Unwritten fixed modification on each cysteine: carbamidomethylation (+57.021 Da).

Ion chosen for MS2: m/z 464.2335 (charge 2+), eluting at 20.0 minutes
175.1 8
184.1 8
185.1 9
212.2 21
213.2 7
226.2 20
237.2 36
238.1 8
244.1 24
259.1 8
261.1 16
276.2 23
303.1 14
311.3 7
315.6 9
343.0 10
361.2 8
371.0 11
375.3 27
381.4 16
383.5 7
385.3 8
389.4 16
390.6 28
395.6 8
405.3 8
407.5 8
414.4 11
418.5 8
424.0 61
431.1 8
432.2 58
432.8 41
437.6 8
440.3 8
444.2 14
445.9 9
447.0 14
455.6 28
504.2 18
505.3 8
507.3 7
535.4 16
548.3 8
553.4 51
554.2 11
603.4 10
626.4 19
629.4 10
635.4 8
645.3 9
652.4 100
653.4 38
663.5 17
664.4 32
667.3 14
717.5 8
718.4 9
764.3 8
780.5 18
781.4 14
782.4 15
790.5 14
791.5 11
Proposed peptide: M[+15.9949]KVEYNK (prob. 99%)
Mods: oxidation on M1
Chemical formula: C40H66N10O13S
Intensity explained: 38%
Cleavages seen: 5 of 6
Precursor neutral mass: 926.452 Da
Residues the ladder does not order: N6-K7
Matched peaks:
175.1 8 n/a
184.1 8 n/a
185.1 9 n/a
212.2 21 n/a
213.2 7 n/a
226.2 20 n/a
237.2 36 n/a
238.1 8 n/a
244.1 24 n/a
259.1 8 b_2-NH3
261.1 16 y_2
276.2 23 b_2
303.1 14 n/a
311.3 7 n/a
315.6 9 n/a
343.0 10 n/a
361.2 8 n/a
371.0 11 n/a
375.3 27 b_3
381.4 16 n/a
383.5 7 n/a
385.3 8 n/a
389.4 16 n/a
390.6 28 n/a
395.6 8 n/a
405.3 8 n/a
407.5 8 n/a
414.4 11 n/a
418.5 8 n/a
424.0 61 y_3
431.1 8 n/a
432.2 58 n/a
432.8 41 n/a
437.6 8 n/a
440.3 8 n/a
444.2 14 n/a
445.9 9 n/a
447.0 14 n/a
455.6 28 p-H2O²⁺
504.2 18 b_4
505.3 8 n/a
507.3 7 n/a
535.4 16 n/a
548.3 8 n/a
553.4 51 y_4
554.2 11 y_4 M+1
603.4 10 n/a
626.4 19 n/a
629.4 10 n/a
635.4 8 n/a
645.3 9 n/a
652.4 100 y_5
653.4 38 y_5 M+1
663.5 17 n/a
664.4 32 n/a
667.3 14 b_5
717.5 8 n/a
718.4 9 n/a
764.3 8 b_6-NH3
780.5 18 y_6
781.4 14 n/a
782.4 15 n/a
790.5 14 n/a
791.5 11 n/a

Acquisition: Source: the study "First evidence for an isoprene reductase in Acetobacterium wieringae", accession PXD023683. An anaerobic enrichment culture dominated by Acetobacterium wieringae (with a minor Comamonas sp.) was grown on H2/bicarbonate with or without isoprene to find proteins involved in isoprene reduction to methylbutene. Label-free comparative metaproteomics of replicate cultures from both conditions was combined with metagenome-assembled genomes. Sample conditions: organism: enrichment culture (Acetobacterium wieringae and Comamonas sp.); material: cells; medium: H2/bicarbonate minimal medium; treatment: isoprene; time: 10 days. Proteins were digested with trypsin. The instrument in this experiment was Orbitrap Fusion Lumos; ions were fragmented by HCD. Fragment m/z values are accurate only to about 0.5.